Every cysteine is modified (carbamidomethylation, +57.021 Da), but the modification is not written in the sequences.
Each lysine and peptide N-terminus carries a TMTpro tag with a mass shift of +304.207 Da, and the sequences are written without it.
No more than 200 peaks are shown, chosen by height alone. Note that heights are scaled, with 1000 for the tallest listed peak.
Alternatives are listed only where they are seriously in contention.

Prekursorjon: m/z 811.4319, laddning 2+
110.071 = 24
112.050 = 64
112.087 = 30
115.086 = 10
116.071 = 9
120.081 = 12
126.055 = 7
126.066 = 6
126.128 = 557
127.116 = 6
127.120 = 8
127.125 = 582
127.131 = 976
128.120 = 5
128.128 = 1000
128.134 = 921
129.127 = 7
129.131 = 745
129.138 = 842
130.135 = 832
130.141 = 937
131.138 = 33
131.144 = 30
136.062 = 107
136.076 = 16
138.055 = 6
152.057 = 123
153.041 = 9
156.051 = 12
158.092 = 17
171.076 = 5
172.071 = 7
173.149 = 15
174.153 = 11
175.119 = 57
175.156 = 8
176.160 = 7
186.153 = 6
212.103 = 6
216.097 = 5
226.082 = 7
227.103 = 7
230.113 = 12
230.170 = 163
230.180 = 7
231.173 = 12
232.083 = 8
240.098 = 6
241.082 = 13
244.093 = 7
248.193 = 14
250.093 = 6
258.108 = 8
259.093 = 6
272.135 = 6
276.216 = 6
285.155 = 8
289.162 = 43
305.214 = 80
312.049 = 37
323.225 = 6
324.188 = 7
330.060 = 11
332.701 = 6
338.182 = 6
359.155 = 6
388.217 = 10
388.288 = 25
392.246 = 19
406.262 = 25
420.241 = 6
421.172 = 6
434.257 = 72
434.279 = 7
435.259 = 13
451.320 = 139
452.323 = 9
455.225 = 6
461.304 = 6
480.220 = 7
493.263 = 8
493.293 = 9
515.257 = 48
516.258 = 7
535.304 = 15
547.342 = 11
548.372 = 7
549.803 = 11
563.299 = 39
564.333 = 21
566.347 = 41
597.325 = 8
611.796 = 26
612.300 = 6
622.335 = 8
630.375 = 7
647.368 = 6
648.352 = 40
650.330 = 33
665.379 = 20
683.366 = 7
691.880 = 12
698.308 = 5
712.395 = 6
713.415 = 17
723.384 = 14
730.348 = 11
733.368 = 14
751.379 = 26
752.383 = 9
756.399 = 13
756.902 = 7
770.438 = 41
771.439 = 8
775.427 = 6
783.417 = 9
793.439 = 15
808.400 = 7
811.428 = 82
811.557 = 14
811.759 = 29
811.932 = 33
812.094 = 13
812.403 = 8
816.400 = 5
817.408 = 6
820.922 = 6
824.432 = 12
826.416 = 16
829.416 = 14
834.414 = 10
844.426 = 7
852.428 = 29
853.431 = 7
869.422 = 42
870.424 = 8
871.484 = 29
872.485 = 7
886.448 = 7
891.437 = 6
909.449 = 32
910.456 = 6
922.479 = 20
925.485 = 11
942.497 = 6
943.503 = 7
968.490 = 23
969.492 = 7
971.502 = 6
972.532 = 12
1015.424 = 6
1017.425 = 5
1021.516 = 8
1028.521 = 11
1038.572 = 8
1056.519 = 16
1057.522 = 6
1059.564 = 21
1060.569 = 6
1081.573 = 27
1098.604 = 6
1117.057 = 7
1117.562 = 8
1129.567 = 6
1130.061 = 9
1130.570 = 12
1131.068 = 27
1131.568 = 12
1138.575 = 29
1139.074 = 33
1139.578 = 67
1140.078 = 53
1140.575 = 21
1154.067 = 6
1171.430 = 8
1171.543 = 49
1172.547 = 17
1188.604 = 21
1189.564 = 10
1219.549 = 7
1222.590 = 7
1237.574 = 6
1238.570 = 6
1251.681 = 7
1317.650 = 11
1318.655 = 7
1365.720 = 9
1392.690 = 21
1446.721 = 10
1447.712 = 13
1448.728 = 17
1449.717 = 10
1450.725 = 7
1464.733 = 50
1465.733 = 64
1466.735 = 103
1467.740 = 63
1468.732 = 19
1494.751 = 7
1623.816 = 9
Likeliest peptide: EESTTGFDK
Reliability: 0.99
Modified residues: only the fixed ones | Formula: C58[13C]14H114N12[15N]4O25 | Error: +0.0 ppm | Explained intensity: 77% | Backbone bonds with an ion: 8 of 8 | Protein: Thyroid hormone receptor-associated protein 3 (THRAP3, Q9Y2W1) | Residues: 803-811 | Protein's organism: Homo sapiens | Precursor neutral mass: 1620.849 Da | Order taken from the database: none
Matched peaks:
- 120.08: F immonium
- 126.13: reporter ion
- 127.12: reporter ion
- 127.13: reporter ion
- 127.13: reporter ion
- 128.13: reporter ion
- 128.13: reporter ion
- 129.13: reporter ion
- 129.13: reporter ion
- 129.14: reporter ion
- 130.14: reporter ion
- 130.14: reporter ion
- 131.14: reporter ion
- 131.14: reporter ion
- 305.21: whole tag
- 406.26: a1
- 421.17: int. TGFD
- 434.26: b1
- 435.26: b1 isotope
- 451.32: y1
- 452.32: y1 isotope
- 535.30: a2
- 563.30: b2
- 566.35: y2
- 622.34: a3
- 650.33: b3
- 713.42: y3
- 723.38: a4
- 733.37: b4-18
- 751.38: b4
- 752.38: b4 isotope
- 770.44: y4
- 771.44: y4 isotope
- 811.43: parent^2+
- 811.93: parent^2+ isotope
- 824.43: a5
- 834.41: b5-18
- 852.43: b5
- 853.43: b5 isotope
- 871.48: y5
- 872.49: y5 isotope
- 891.44: b6-18
- 909.45: b6
- 910.46: b6 isotope
- 972.53: y6
- 1028.52: a7
- 1056.52: b7
- 1057.52: b7 isotope
- 1059.56: y7
- 1060.57: y7 isotope
- 1171.54: b8
- 1172.55: b8 isotope
- 1188.60: y8

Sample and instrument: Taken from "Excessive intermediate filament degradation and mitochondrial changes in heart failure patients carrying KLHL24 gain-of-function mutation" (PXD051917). Source species: Homo sapiens. Cardiomyocytes were lysed in SDS, reduced, alkylated, digested with trypsin, labelled with TMTpro, pooled and split into 20 high-pH fractions. FFPE heart tissue was digested label-free. Both were run on nanoLC C18 with Orbitrap Exploris 480 DDA. The digesting enzyme was trypsin. Spectra from Orbitrap Exploris 480, fragmentation method HCD.